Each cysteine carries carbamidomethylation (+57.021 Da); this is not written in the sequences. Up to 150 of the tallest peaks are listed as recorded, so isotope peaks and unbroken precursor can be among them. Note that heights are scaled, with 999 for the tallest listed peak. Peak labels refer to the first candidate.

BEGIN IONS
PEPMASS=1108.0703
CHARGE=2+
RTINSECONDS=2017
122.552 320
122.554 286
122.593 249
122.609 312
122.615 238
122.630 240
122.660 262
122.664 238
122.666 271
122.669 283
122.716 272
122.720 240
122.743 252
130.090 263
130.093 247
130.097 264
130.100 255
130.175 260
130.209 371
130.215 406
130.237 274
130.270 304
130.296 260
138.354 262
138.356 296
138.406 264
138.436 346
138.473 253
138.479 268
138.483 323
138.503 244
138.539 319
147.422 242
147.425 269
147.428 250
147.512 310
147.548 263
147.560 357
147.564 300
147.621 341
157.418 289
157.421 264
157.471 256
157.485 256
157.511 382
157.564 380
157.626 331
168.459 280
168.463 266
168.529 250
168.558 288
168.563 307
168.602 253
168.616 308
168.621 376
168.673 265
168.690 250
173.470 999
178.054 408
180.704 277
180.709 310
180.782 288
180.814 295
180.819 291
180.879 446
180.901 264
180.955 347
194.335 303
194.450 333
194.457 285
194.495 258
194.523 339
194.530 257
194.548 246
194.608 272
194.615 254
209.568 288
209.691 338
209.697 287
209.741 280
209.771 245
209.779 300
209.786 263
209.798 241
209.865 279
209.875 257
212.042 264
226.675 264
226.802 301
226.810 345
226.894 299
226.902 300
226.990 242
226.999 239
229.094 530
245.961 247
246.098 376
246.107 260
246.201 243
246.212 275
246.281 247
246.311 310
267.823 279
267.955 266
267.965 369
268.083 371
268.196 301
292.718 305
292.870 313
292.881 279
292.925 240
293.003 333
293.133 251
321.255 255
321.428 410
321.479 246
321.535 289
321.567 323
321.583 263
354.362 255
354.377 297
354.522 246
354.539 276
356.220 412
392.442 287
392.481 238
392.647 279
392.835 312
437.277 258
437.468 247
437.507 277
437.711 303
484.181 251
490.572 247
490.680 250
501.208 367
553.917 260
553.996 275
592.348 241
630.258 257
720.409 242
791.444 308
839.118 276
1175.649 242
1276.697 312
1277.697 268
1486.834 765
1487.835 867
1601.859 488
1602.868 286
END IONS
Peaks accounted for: y(5) 592.348 | y(6) 720.409 | y(7) 791.444 | y(11) 1175.649 | y(12) 1276.697 | y(14) 1486.834 | y(15) 1601.859 | b(2) 229.094 | b(5) 501.208 | b(5)-17 484.181 | y(12) iso1 1277.697 | y(14) iso1 1487.835 | y(15) iso1 1602.868
Top hit: NNSGQIDPLTAAELAQAFNIK [strong, 90%]
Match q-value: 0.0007
Source protein: BatA (KsCSTR_19110, Q1Q2F4)
Protein positions: 201-221
Organism: Kuenenia stuttgartiensis

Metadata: Sample species: Candidatus Kuenenia stuttgartensis. Conditions of this sample: run type: fraction series; strain: CSTR1; material: cell extract; extract: size exclusion fraction F4 (0.5 mL); fraction: F4. Digestion of the proteins employed trypsin. Mass spectrometer Orbitrap Fusion, fragmentation HCD.